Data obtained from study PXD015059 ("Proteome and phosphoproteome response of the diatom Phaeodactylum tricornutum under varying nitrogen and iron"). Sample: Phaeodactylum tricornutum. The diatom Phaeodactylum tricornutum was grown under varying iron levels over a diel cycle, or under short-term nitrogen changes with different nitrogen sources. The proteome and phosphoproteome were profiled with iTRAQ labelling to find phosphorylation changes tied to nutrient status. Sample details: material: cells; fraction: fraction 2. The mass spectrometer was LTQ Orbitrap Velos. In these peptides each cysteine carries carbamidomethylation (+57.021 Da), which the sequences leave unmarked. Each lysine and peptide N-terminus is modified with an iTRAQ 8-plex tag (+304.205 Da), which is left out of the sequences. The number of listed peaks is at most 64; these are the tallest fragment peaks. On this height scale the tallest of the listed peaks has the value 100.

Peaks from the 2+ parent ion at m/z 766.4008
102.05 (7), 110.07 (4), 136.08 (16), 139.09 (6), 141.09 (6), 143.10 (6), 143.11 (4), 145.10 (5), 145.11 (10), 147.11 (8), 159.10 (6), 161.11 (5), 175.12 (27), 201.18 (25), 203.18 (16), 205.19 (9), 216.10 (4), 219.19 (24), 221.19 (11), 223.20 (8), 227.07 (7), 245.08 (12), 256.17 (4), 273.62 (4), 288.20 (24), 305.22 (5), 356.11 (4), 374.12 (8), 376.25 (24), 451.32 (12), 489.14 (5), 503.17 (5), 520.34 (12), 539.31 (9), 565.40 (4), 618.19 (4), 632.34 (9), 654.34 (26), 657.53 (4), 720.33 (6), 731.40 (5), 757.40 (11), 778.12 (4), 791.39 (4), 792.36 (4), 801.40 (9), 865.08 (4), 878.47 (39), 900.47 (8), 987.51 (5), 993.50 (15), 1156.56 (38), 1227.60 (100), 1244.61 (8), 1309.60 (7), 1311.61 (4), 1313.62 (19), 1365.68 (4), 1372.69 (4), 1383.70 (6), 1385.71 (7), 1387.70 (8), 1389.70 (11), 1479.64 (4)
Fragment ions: 175.12 y1, 288.20 y2, 632.34 y5, 731.40 y6, 878.47 y7, 993.50 y8, 1156.56 y9, 376.25 b1, 539.31 b2, 654.34 b3, 801.40 b4, 900.47 b5, 987.51 b6, 1244.61 b8, 1227.60 b8-NH3, 757.40 p-H2O 2+, 216.10 internal-SQ, 102.05 E immonium, 136.08 Y immonium, 305.22 whole tag
ID: AYDFVSQELR [0.99]
Calculated monoisotopic mass: 1530.7985 Da
Precursor error: -7.5 ppm
Cleavages seen: 8 of 9